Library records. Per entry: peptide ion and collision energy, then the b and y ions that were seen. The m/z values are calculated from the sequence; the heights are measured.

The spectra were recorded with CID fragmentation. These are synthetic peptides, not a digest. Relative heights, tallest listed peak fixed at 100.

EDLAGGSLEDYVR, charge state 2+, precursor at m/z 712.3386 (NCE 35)
245.077 8 b2
274.187 5 y2
358.161 11 b3
397.706 1 y6²⁺
429.198 10 b4
437.251 11 y3
441.222 2 y7²⁺
486.219 6 b5
498.243 4 y9²⁺
533.762 7 y10²⁺
543.241 4 b6
552.278 25 y4
590.304 25 y11²⁺
630.273 8 b7
647.817 6 y12²⁺
681.320 39 y5
743.357 8 b8
794.404 33 y6
872.400 7 b9
881.436 22 y7
938.458 36 y8
987.427 5 b10
995.479 100 y9
1066.516 33 y10
1150.490 3 b11
1179.600 4 y11
1249.558 7 b12
1294.627 1 y12

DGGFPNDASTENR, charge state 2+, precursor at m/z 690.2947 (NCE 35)
230.077 7 b3
289.162 3 y2
339.164 1 y6²⁺
377.146 12 b4
418.204 3 y3
474.198 2 b5
502.226 58 y9²⁺
519.252 7 y4
575.760 9 y10²⁺
588.241 2 b6
604.271 5 y11²⁺
606.284 13 y5
632.781 5 y12²⁺
677.321 9 y6
703.268 3 b7
774.305 6 b8
792.348 5 y7
861.337 3 b9
906.391 5 y8
962.385 1 b10
1003.444 100 y9
1091.428 2 b11
1150.512 1 y10
1205.471 1 b12
1207.534 1 y11

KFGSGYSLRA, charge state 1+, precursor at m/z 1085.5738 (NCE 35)
333.192 1 b3
359.240 37 y3
420.224 12 b4
446.272 22 y4
477.246 10 b5
609.336 29 y5
640.309 51 b6
666.357 62 y6
727.341 36 b7
753.389 38 y7
810.410 65 y8
840.425 90 b8
957.479 23 y9
996.526 100 b9